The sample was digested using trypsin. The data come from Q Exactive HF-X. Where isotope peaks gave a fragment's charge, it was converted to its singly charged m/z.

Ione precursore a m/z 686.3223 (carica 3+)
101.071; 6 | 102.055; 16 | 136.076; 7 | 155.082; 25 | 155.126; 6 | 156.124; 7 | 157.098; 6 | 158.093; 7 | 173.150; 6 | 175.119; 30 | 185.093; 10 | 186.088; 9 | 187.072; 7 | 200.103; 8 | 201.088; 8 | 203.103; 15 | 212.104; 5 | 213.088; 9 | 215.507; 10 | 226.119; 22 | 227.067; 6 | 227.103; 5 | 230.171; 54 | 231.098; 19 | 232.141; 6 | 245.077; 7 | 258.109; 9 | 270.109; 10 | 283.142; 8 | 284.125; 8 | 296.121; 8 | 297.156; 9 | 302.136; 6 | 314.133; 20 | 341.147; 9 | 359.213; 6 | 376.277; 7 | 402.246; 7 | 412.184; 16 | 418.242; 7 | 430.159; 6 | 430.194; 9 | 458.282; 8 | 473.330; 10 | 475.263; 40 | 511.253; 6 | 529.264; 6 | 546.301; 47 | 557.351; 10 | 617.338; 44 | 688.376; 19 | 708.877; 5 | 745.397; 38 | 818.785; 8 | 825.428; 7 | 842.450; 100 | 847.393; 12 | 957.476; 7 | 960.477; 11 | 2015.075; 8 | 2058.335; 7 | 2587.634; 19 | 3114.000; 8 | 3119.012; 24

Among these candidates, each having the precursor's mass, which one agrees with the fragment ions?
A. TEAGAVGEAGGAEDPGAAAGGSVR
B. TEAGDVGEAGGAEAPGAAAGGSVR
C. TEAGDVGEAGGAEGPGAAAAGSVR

Option A. Totals of matched b and y ions: 13 for A, 10 for B and 4 for C.

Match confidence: near certain, 99%
Marked peaks: 175.119 = y1; 418.242 = y4; 475.263 = y5; 546.301 = y6; 617.338 = y7; 688.376 = y8; 745.397 = y9; 842.450 = y10; 957.476 = y11; 231.098 = b2; 302.136 = b3; 430.194 = b5; 529.264 = b6; 158.093 = y1-NH3; 825.428 = y10-NH3; 213.088 = b2-H2O; 284.125 = b3-H2O; 341.147 = b4-H2O; 412.184 = b5-H2O; 511.253 = b6-H2O; 203.103 = a2; 155.082 = int PG; 157.098 = int VG; 186.088 = int AGG; 187.072 = int GE; 200.103 = int AGA; 201.088 = int EA; 226.119 = int PGA; 227.067 = int ED-H2O; 245.077 = int ED; 258.109 = int EAG; 270.109 = int DPG; 297.156 = int PGAA; 102.055 = Imm-E